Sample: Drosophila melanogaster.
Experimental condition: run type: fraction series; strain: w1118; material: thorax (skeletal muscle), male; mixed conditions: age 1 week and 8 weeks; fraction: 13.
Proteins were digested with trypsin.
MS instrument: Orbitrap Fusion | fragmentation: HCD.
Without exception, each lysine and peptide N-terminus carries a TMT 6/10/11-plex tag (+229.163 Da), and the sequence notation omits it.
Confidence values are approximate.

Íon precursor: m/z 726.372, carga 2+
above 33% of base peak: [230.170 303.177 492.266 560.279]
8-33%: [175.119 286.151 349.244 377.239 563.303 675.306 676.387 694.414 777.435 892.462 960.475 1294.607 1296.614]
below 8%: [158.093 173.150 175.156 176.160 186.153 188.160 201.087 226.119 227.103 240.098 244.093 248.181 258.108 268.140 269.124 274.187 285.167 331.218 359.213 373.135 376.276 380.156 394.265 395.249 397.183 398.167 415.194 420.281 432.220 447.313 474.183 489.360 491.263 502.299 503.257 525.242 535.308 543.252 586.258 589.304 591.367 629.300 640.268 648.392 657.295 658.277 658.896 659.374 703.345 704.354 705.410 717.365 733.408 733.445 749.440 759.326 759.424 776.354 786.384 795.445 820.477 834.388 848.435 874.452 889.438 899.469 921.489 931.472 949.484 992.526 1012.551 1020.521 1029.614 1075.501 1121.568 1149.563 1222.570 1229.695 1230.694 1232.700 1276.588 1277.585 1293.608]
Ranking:
  FDALTDGAEQR	99%
Monoisotopic mass: 1450.7255 Da; Backbone bonds with an ion: 10 of 10; From protein: Short stop, isoform H (shot, A1Z9J3); Location: 6642-6652; Organism: Drosophila melanogaster; Neutral mass: 1450.729 Da
What each peak is: 175.119 = y1, 303.177 = y2, 432.220 = y3, 503.257 = y4, 560.279 = y5, 675.306 = y6, 776.354 = y7, 889.438 = y8, 960.475 = y9, 1075.501 = y10, 377.239 = b1, 492.266 = b2, 563.303 = b3, 676.387 = b4, 777.435 = b5, 892.462 = b6, 949.484 = b7, 1020.521 = b8, 1149.563 = b9, 158.093 = y1-NH3, 285.167 = y2-H2O, 286.151 = y2-NH3, 415.194 = y3-NH3, 543.252 = y5-NH3, 657.295 = y6-H2O, 658.277 = y6-NH3, 759.326 = y7-NH3, 759.424 = b5-H2O, 874.452 = b6-H2O, 931.472 = b7-H2O, 349.244 = a1, 535.308 = a3, 648.392 = a4, 749.440 = a5, 921.489 = a7, 992.526 = a8, 1121.568 = a9, 717.365 = precursor-H2O 2+, 201.087 = int. AE, 240.098 = int. EQ-H2O, 244.093 = int. DGA, 258.108 = int. EQ, 373.135 = int. DGAE, 230.170 = cleaved tag